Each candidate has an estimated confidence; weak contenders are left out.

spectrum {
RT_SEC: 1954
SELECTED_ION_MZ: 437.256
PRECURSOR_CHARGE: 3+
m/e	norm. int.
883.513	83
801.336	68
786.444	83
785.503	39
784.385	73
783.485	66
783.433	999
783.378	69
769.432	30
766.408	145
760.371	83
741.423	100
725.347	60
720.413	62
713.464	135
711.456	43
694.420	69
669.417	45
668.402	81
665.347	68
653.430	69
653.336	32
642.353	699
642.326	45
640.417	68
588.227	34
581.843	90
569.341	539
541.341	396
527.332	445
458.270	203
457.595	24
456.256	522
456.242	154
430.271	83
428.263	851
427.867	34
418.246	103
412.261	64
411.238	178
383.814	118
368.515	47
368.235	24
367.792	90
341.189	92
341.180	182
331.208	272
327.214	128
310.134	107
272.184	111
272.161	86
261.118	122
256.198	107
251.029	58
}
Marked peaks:
331.208: y(3)
428.263: y(4)
527.332: y(5)
642.353: y(6)
741.423: y(7)
327.214: b(3)
456.256: b(4)
569.341: b(5)
668.402: b(6)
783.433: b(7)
411.238: y(4)-NH3
766.408: b(7)-NH3
541.341: a(5)
640.417: a(6)
Sequences that fit:
* RLGEIVDVPVGR, almost certain
Explained intensity: 63%
Cleavages seen: 7 of 11
Protein match: ATP synthase subunit alpha (atpA, B8H5I2)
Protein positions: 91-102
Protein's organism: Caulobacter vibrioides
Order taken from the database: R1-G3, V10-R12

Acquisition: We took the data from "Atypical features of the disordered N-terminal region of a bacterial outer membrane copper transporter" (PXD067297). Sample origin: Caulobacter vibrioides NA1000. Experimental condition: strain: NA1000; medium: PYE. The proteins had been digested by trypsin. Instrument = timsTOF Pro.